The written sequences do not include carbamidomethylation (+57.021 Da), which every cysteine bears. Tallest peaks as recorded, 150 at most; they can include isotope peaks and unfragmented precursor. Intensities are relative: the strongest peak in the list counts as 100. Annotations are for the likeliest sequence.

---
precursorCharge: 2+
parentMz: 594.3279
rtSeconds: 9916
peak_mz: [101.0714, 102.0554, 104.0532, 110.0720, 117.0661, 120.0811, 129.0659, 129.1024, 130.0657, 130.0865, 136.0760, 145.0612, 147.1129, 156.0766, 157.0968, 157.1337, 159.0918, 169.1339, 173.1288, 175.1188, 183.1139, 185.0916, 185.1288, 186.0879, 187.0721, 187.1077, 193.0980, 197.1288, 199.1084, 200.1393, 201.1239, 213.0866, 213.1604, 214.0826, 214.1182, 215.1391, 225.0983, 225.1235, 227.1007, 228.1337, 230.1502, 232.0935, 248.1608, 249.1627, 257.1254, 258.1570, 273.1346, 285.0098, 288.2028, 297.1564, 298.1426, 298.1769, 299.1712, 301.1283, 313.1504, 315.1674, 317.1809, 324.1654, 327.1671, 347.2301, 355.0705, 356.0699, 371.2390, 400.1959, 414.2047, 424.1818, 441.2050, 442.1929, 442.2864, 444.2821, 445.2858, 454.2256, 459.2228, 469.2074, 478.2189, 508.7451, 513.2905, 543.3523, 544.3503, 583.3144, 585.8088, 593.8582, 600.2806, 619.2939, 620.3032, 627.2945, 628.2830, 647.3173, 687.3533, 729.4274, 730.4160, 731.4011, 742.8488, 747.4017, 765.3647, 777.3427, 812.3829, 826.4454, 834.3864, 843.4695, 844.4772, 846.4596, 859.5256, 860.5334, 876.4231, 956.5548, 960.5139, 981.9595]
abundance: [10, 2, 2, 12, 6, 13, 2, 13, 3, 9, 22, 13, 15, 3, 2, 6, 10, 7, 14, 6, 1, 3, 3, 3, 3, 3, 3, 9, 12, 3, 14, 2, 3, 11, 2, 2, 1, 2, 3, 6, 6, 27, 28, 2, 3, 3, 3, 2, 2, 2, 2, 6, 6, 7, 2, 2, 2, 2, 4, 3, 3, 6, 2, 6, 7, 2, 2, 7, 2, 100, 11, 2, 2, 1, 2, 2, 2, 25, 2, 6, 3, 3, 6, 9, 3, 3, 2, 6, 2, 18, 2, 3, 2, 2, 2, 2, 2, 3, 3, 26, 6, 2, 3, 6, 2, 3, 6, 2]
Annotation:
  147.1129 y1 +K
  248.1608 y2 +T
  347.2301 y3 +V
  444.2821 y4 +P
  543.3523 y5 +V
  729.4274 y6 +W
  843.4695 y7 +N
  956.5548 y8 +L
  145.0612 b2 +SG
  232.0935 b3 +S
  459.2228 b5 +LN
  129.1024 y1-H2O
  130.0865 y1-NH3
  230.1502 y2-H2O
  826.4454 y7-NH3
  513.2905 y9-H2O++
  214.0826 b3-H2O
  327.1671 b4-H2O
  441.2050 b5-H2O
  442.1929 b5-NH3
  627.2945 b6-H2O
  628.2830 b6-NH3
  117.0661 a2
  585.8088 parent-NH3++
  169.1339 int(VP-CO)
  173.1288 int(SL-CO)
  183.1139 int(SL-H2O)
  197.1288 int(VP)
  200.1393 int(LN-CO)
  201.1239 int(SL)
  228.1337 int(LN)
  273.1346 int(NW-CO)
  297.1564 int(SLN-H2O)
  298.1769 int(PVT)
  301.1283 int(NW)
  315.1674 int(SLN)
  400.1959 int(NWV)
  159.0918 imm W
  249.1627 y2 iso1
  445.2858 y4 iso1
  544.3503 y5 iso1
  844.4772 y7 iso1
Leading candidate: SGSLNWVPVTK [99%]
Elemental formula: C54H86N14O16
Cleavages seen: 9 of 10
Protein's organism: Homo sapiens
Order not shown by the fragments: S1-G2

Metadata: The sample originates from Homo sapiens. Experimental condition: fraction: 09. For these spectra the fragmentation method was HCD.